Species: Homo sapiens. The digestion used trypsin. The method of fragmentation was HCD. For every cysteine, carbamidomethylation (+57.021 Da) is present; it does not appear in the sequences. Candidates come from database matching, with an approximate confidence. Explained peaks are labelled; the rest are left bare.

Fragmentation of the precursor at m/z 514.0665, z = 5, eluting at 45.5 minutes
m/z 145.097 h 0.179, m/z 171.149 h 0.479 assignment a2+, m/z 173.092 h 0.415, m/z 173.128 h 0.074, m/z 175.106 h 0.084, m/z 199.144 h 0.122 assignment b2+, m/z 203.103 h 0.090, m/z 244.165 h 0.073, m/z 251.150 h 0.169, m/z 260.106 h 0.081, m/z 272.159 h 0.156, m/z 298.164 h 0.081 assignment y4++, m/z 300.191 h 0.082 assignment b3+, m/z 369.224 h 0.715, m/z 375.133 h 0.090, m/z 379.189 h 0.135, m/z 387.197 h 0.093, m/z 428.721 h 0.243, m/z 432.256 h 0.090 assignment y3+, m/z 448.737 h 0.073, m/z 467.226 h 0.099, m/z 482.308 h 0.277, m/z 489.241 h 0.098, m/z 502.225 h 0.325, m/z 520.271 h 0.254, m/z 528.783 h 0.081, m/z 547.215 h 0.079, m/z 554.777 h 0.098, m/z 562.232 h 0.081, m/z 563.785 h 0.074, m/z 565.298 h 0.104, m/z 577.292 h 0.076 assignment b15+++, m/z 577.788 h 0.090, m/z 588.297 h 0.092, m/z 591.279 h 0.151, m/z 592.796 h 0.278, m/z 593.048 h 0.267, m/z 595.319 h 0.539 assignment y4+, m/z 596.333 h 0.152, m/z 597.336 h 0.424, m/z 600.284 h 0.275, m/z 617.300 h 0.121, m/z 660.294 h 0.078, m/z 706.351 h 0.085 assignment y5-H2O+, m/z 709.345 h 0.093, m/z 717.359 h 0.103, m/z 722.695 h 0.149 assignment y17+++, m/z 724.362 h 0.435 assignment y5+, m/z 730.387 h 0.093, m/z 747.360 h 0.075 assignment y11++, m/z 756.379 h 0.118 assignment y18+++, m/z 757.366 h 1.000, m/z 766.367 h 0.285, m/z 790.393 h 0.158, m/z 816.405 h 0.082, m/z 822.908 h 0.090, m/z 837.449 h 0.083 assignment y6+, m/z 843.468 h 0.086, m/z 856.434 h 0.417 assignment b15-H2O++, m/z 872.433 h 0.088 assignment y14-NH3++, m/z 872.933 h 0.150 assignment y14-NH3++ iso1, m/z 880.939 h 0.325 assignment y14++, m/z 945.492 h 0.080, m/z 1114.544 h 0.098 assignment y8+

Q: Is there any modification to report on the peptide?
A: No modification to report.

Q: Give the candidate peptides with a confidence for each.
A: VVTTNYKPVANHQYNIEYERK
Estimated confidence: 0.99
Also possible: none in contention

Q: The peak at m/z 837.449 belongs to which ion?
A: The ion y6+ accounts for m/z 837.449: the last 6 residues (IEYERK), charge 1+.